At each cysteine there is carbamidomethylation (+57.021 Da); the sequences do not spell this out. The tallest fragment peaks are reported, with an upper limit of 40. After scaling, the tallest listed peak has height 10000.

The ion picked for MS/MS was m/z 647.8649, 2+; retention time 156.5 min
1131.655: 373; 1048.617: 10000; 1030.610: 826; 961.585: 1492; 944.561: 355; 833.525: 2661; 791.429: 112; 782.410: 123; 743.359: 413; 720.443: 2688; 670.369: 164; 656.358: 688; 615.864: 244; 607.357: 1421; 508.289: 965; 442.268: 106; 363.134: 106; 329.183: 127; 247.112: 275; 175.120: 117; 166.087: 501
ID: VM[Oxidation]SQLLVFVSR [99%]
Formula: C58H99N15O16S | Precursor error: +2.9 ppm | Matched intensity: 92% | Bond coverage: 7 of 10 | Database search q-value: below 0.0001 | Neutral mass: 1293.715 Da
Annotated peaks:
175.120  y1 +R
508.289  y4 +FVS
607.357  y5 +V
720.443  y6 +L
833.525  y7 +L
961.585  y8 +Q
1048.617  y9 +S
247.112  b2 +VM[Oxidation]
944.561  y8-NH3
1030.610  y9-H2O
1131.655  y10-CH4SO
615.864  precursor-CH4SO++
329.183  int SQL
363.134  int M[Oxidation]SQ
442.268  int SQLL

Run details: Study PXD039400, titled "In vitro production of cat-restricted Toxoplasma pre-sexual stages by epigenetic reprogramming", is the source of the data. Species listed for the study: Homo sapiens and Toxoplasma gondii RH. Experimental condition: strain: RH AP2XII-1 mAID / AP2XI-2 mAID; material: infected human foreskin fibroblast cells; genotype: AP2XII-1 and AP2XI-2 conditional double knockdown (auxin-inducible degron); treatment: indole-3-acetic acid (AP2 depletion); time: 48 h; medium: DMEM with 10% fetal bovine serum. Digestion: trypsin. The data come from Q Exactive HF.